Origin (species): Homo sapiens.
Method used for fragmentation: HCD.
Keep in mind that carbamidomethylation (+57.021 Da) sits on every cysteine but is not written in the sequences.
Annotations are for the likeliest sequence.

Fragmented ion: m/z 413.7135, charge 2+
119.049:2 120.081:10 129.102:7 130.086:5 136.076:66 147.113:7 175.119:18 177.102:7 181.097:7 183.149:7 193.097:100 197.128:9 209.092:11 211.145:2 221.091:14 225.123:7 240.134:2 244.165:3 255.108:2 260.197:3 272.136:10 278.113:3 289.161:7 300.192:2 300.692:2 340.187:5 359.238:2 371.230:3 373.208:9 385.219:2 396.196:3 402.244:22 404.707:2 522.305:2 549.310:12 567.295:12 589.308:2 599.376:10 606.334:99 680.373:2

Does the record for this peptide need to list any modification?
None.

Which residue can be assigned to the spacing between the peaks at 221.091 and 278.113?
The peaks are 57.022 apart, matching glycine (G) with residue mass 57.021.

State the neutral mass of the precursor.
Multiplying (m/z − 1.00728) by 2 gives a neutral mass of 825.412 Da.

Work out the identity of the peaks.
y1 at 175.12; y2 at 289.16; y3 at 402.24; y4 at 549.31; y5 at 606.33; b2 at 221.09; b3 at 278.11; y2-17 at 272.14; y3-17 at 385.22; y5-17 at 589.31; a2 at 193.10; precursor-18^2 at 404.71; imm(F) at 120.08; imm(Y) at 136.08

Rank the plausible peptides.
GYGFINR [secure]